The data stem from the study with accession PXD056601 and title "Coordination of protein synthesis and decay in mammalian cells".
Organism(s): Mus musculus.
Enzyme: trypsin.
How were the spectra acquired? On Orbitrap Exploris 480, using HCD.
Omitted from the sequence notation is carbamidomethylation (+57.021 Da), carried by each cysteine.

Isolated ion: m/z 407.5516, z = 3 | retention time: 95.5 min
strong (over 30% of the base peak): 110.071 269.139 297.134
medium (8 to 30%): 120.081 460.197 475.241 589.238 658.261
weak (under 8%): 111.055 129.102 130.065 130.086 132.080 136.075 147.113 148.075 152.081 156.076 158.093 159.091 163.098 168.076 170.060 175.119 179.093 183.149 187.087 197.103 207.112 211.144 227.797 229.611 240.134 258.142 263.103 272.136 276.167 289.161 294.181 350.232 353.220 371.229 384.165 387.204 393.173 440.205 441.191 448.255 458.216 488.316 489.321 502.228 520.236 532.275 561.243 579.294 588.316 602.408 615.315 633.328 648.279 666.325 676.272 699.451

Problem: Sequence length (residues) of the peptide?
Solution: The peptide has 9 residues.

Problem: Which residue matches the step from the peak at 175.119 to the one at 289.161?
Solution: Gap of 114.042 observed, consistent with residue mass 114.043 for asparagine (N).

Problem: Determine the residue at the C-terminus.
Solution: The residue is arginine (R).

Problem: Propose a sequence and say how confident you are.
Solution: EKFDLIWNR
Match confidence: 0.99

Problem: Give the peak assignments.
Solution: 175.119 -> y1, 289.161 -> y2, 475.241 -> y3, 588.316 -> y4, 258.142 -> b2, 520.236 -> b4, 633.328 -> b5, 158.093 -> y1-NH3, 272.136 -> y2-NH3, 458.216 -> y3-NH3, 229.611 -> y3-NH3++, 240.134 -> b2-H2O, 387.204 -> b3-H2O, 502.228 -> b4-H2O, 615.315 -> b5-H2O, 120.081 -> Imm-F, 159.091 -> Imm-W

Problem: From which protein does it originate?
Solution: ATP synthase mitochondrial F1 complex assembly factor 1 (Atpaf1, Q811I0), residues 178 to 186.

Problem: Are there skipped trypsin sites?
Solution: The peptide has 1, after K2.

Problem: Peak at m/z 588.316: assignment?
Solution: What appears at m/z 588.316 is y4, namely the last 4 residues (IWNR), charge 1+.

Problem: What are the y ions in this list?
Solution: y1, y2, y3 and y4.